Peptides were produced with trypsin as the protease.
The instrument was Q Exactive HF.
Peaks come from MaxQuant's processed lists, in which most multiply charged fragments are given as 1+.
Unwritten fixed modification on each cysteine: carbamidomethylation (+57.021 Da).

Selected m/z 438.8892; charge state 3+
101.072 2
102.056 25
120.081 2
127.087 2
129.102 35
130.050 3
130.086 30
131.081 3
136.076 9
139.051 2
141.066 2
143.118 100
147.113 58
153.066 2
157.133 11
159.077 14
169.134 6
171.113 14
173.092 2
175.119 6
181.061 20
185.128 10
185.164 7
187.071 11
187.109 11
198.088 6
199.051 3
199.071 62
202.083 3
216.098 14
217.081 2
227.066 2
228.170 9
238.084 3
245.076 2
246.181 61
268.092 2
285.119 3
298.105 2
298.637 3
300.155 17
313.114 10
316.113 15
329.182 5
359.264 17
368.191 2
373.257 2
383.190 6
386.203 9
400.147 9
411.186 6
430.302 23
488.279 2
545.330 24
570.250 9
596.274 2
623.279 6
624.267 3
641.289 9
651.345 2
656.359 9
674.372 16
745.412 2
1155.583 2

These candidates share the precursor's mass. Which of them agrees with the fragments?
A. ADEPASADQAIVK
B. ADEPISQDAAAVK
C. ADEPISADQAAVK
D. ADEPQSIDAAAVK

Option A: ADEPASADQAIVK. How many b and y ions match? 6 for A, 4 for B, 4 for C and 4 for D.

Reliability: fairly confident
Other possibilities: ADEPASAQDAIVK (doubtful)
Annotated peaks (best match):
- imm Q, 101.072
- imm E, 102.056
- y1-H2O, 129.102
- y1-NH3, 130.086
- y1, 147.113
- a2, 159.077
- b2, 187.071
- y2-H2O, 228.170
- y2, 246.181
- b3-H2O, 298.105
- b3, 316.113
- y3, 359.264
- y4, 430.302
- PASADQ internal, 570.250
- b7-H2O, 624.267
- y6-NH3, 656.359